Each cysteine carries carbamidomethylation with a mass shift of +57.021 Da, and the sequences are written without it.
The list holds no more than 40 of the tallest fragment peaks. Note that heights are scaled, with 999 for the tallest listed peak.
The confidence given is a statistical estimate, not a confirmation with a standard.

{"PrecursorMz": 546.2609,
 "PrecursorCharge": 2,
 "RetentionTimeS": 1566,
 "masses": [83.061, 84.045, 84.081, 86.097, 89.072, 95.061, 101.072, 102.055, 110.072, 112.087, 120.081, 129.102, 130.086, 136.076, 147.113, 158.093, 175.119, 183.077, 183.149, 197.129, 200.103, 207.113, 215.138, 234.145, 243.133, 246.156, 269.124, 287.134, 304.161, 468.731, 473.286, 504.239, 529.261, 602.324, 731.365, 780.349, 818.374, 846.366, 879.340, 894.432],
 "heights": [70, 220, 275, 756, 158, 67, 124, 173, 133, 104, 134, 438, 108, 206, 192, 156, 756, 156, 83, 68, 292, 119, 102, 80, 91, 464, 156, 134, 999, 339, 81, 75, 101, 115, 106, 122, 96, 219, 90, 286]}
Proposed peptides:
1. (+26.02)-ERFEEEAR: tentative
Observed mass: 1090.507 Da
Peak assignments:
m/z 175.119: y1
m/z 246.156: y2
m/z 504.239: y4
m/z 780.349: y6
m/z 468.731: y7^2
m/z 846.366: b6
m/z 158.093: y1-NH3
m/z 84.045: E-H2O immonium
m/z 102.055: E immonium
m/z 112.087: R-NH3 immonium
m/z 120.081: F immonium

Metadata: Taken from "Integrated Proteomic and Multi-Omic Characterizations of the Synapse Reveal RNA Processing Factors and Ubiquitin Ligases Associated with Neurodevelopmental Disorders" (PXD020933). The study's record names Homo sapiens and Mus musculus. The sample: strain: hiPSC-derived induced neurons; material: induced neurons; time: 3 weeks; extract: postsynaptic density fraction. The enzyme used for digestion was trypsin. Note that the data were acquired on Q Exactive with HCD fragmentation.